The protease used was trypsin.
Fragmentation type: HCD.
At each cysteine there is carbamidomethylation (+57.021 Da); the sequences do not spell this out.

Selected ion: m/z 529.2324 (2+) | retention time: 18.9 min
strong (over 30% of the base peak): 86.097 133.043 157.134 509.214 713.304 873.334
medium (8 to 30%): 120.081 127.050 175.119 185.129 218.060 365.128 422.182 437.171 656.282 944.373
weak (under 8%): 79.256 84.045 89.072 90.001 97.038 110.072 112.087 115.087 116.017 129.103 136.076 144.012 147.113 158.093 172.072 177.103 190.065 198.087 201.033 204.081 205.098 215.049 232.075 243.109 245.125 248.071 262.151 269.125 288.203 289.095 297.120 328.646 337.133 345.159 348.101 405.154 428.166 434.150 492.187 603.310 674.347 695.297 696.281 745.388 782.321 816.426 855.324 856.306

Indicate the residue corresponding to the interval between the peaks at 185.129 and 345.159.
That is a gap of 160.030, so it matches cysteine (C) with carbamidomethylation (residue mass 160.031).

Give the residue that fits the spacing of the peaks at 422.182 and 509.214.
Delta = 87.032; match: serine (S) (residue mass 87.032).

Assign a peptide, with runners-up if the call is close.
LACGFSCSR
How sure: 99%

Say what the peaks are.
86.10: imm. L/I | 713.30: y6 | 133.04: imm. C(cam) | 157.13: a2 | 873.33: y7 | 509.21: y4 | 656.28: y5 | 185.13: b2 | 944.37: y8 | 218.06: CG internal | 120.08: imm. F | 437.17: y7++ | 175.12: y1 | 422.18: y3 | 365.13: CGF internal | 428.17: y7-H2O++ | 232.08: AC internal | 262.15: y2 | 345.16: b3 | 204.08: AC-CO internal | 190.07: CG-CO internal | 492.19: y4-NH3 | 289.10: ACG internal | 158.09: y1-NH3 | 405.15: y3-NH3 | 856.31: y7-NH3 | 245.13: y2-NH3 | 328.65: y5++ | 248.07: SC internal | 696.28: y6-NH3 | 112.09: imm. R-NH3 | 695.30: y6-H2O | 205.10: GF internal | 855.32: y7-H2O | 177.10: GF-CO internal

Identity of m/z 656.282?
You are looking at y5 at m/z 656.282, which corresponds to the last 5 residues (FSCSR), charge 1+.